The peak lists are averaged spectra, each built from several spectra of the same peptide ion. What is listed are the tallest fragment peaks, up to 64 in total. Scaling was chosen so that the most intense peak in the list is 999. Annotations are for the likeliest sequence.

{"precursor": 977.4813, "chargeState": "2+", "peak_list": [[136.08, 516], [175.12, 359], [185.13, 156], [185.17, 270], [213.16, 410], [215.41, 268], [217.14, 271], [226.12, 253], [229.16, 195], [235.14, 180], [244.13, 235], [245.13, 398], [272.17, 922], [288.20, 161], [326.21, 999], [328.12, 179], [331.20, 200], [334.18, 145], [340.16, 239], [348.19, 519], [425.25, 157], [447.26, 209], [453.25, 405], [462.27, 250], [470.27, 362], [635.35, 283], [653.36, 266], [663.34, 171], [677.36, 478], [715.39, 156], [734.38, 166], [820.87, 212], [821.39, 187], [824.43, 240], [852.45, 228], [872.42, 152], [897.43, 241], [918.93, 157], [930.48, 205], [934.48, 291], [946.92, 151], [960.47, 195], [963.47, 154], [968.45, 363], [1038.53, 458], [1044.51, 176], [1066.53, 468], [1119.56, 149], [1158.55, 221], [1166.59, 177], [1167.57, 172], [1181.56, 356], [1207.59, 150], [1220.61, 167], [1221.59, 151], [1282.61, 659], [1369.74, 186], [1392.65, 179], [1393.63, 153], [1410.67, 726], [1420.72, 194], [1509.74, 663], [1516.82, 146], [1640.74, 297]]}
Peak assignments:
m/z 1410.67: y12-H2O
m/z 136.08: Y immonium
m/z 1038.53: y9
m/z 213.16: b2
m/z 175.12: y1
m/z 185.17: a2
m/z 462.27: y4
m/z 852.45: y7
m/z 820.87: y14 2+
m/z 821.39: y14 2+ 13C
m/z 328.12: internal PDD
m/z 1166.59: y10
m/z 1167.57: y10 13C
Call: VLTPDDFQGENYISLSR [90%]
Chemical formula: C86H132N22O30
Theoretical neutral mass: 1952.9480 Da
Cleavages seen: 7 of 16
Source protein: Transcriptional activator protein LysR (lysR, P03030)
Protein positions: 183-199
Order not shown by the fragments: V1-L2, P4-F7, G9-E10, N11-I13, S14-S16

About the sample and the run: The sample was taken from Escherichia coli. Method used for fragmentation: HCD.